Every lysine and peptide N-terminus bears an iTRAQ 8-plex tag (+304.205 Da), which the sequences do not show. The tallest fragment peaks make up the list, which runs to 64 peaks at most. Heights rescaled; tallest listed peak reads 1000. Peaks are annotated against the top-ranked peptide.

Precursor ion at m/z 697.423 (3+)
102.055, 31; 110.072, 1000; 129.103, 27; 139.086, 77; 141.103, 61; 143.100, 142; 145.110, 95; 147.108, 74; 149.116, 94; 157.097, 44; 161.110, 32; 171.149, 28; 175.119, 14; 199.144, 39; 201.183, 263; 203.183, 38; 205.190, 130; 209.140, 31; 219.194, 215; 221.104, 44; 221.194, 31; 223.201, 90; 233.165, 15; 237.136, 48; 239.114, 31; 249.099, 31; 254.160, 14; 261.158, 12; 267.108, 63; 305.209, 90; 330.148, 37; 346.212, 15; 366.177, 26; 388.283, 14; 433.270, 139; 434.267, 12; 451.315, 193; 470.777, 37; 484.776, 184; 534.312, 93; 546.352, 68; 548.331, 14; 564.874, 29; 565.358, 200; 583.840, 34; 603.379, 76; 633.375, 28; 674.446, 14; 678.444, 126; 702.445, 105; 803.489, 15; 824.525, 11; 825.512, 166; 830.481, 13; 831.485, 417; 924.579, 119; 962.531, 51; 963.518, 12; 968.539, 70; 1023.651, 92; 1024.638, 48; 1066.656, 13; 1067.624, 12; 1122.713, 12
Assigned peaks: 451.315: y1; 565.358: y2; 678.444: y3; 825.512: y4; 924.579: y5; 1023.651: y6; 1122.713: y7; 433.270: b1; 546.352: b2; 603.379: b3; 702.445: b4; 831.485: b5; 968.539: b6; 484.776: b6^2; 1067.624: b7; 534.312: b7^2; 583.840: b8^2; 633.375: b9^2; 548.331: y2-NH3; 674.446: a4; 803.489: a5; 129.103: int GV-CO; 157.097: int GV; 171.149: int VV-CO; 199.144: int VV; 209.140: int HV-CO; 233.165: int FI-CO; 237.136: int HV; 239.114: int EH-CO; 249.099: int EH-H2O; 261.158: int FI; 267.108: int EH; 346.212: int VVF; 366.177: int VEH; 102.055: imm E; 110.072: imm H; 305.209: whole tag
Rank 1: QIGVEHVVVFINK 99%
Theoretical neutral mass: 2089.2509 Da
Share of listed intensity explained: 69%
Backbone bonds with an ion: 12 of 12
Protein: Elongation factor Tu (A0A3Q1FWW2)
Taxon: Acanthochromis polyacanthus

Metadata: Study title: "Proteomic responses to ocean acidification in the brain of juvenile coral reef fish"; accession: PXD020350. Species: Acanthochromis polyacanthus. Protein cleavage by trypsin. Data were collected on Q Exactive HF.